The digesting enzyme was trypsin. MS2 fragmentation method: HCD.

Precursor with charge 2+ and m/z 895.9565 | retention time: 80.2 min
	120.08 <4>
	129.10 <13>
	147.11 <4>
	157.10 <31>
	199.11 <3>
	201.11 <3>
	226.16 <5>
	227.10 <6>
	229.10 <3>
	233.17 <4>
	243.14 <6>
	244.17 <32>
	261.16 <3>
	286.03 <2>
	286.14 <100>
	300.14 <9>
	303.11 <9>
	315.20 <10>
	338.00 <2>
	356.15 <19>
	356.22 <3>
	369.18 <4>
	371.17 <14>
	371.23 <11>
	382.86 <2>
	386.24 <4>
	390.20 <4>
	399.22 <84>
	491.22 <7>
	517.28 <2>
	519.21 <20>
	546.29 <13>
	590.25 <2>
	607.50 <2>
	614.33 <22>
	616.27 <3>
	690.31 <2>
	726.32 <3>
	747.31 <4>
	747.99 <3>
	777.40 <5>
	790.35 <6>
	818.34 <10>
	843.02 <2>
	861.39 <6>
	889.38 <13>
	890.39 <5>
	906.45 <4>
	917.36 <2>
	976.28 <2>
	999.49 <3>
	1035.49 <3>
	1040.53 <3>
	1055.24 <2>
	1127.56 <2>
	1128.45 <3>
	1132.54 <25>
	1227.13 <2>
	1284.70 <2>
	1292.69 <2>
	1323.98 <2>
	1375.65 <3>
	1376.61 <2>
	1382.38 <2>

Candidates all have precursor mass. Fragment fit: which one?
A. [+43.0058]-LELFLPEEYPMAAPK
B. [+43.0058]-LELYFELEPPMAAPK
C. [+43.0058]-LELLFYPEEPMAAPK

Candidate A, [+43.0058]-LELFLPEEYPMAAPK. b and y ions with a match: 13 for A, 9 for B and 10 for C.

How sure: 99%
Identified fragments:
* 286.14 = b2
* 399.22 = b3
* 244.17 = y2
* 157.10 = b1
* 1132.54 = y10
* 614.33 = y6
* 519.21 = PEEY internal
* 356.15 = PEE internal
* 371.17 = PMAA internal
* 546.29 = b4
* 129.10 = a1
* 371.23 = a3
* 315.20 = y3
* 300.14 = PMA internal
* 227.10 = PE internal
* 243.14 = EL internal
* 777.40 = y7
* 226.16 = y2-18
* 147.11 = y1
* 390.20 = ELF internal
* 120.08 = immonium F
* 386.24 = y4
* 233.17 = LF-28 internal
* 1035.49 = y9
* 261.16 = LF internal
* 199.11 = PE-28 internal
* 616.27 = PEEYP internal
* 229.10 = PM internal
* 201.11 = PM-28 internal
* 517.28 = y5